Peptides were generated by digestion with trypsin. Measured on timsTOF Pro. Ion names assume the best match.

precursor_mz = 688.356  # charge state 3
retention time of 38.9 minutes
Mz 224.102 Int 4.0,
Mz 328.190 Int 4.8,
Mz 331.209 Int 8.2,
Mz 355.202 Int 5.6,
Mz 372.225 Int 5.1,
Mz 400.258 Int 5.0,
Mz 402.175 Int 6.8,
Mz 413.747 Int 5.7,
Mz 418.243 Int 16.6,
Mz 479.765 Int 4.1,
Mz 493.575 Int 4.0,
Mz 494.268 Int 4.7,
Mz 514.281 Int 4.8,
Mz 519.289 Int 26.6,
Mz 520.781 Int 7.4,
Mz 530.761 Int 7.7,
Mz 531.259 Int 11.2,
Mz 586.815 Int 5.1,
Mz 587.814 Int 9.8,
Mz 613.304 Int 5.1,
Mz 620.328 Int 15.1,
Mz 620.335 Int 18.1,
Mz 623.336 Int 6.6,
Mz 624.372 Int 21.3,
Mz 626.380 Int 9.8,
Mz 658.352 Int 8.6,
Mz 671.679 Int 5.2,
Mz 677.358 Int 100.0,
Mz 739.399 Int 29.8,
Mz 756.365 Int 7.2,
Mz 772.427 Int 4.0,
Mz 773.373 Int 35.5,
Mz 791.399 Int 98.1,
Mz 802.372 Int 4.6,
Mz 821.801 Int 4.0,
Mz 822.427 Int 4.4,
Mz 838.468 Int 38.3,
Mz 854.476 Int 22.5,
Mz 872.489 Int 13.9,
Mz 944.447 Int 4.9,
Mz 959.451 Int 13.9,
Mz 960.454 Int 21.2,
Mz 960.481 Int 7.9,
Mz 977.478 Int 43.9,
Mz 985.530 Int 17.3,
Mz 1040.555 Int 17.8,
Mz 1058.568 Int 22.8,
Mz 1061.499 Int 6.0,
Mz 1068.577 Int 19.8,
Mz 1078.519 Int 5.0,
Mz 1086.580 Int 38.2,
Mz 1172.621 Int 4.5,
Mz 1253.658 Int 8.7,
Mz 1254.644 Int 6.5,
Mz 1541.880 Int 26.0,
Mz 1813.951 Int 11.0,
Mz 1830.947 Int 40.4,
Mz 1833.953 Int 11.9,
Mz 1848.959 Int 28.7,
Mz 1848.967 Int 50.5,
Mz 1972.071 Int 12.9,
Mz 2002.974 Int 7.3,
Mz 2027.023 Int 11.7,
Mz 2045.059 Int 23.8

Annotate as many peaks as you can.
331.209 y3 | 418.243 y4 | 519.289 y5 | 620.335 y6 | 677.358 y7 | 791.399 y8 | 977.478 y9 | 1078.519 y10 | 613.304 y11++ | 1848.959 y17 | 739.399 b7 | 838.468 b8 | 985.530 b9 | 1086.580 b10 | 960.454 y9-NH3 | 1061.499 y10-NH3 | 530.761 y10-H2O++ | 531.259 y10-NH3++ | 1830.947 y17-H2O | 1068.577 b10-H2O | 1254.644 b11-H2O | 402.175 int(TWN) | 624.372 int(PAKDLV)

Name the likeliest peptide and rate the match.
VDPAKDLVFTWNGTTSGVR
Posterior probability: 98%
Runners-up: none found